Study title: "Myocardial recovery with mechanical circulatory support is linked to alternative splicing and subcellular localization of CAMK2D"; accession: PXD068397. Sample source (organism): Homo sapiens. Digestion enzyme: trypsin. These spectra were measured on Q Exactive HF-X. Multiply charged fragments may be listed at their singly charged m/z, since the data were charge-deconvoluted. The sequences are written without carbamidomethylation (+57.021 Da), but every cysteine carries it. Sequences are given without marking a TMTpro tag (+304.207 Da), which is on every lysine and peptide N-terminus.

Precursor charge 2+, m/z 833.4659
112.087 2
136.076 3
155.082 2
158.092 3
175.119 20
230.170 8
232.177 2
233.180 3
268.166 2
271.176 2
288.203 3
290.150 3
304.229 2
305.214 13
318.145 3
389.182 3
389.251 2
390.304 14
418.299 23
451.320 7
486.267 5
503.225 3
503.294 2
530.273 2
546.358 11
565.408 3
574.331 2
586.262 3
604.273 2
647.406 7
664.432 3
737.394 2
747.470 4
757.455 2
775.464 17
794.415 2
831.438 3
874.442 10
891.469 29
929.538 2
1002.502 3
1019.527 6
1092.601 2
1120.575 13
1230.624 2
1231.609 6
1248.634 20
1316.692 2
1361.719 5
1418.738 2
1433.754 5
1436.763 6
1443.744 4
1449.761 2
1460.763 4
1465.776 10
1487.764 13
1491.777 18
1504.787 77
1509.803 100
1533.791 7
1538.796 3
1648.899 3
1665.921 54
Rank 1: IQTQPGYANTLR (prob. 0.99)
Modified residues: only the fixed ones | Elemental formula: C67[13C]7H121N19[15N]2O22 | Precursor error: +0.1 ppm | Matched intensity: 50% | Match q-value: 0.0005 | Protein match: Solute carrier family 25 member 3 (SLC25A3, Q00325) | Position in protein: 190-201 | Organism: Homo sapiens
Labelled peaks: immonium R-NH3 (112.087), immonium Y (136.076), y1-NH3 (158.092), y1 (175.119), y2-NH3 (271.176), y2 (288.203), cleaved tag (305.214), int(PGY) (318.145), int(PGYA) (389.182), y3 (389.251), a1 (390.304), b1 (418.299), y4-NH3 (486.267), int(PGYAN) (503.225), y4 (503.294), b2 (546.358), y5 (574.331), int(PGYANT) (604.273), b3 (647.406), y6 (737.394), a4 (747.470), b4-H2O (757.455), b4 (775.464), y7 (794.415), y8-NH3 (874.442), y8 (891.469), b6 (929.538), y9-NH3 (1002.502), y9 (1019.527), b7 (1092.601), y10 (1120.575), y11-H2O (1230.624), y11-NH3 (1231.609), y11 (1248.634), precursor (1665.921)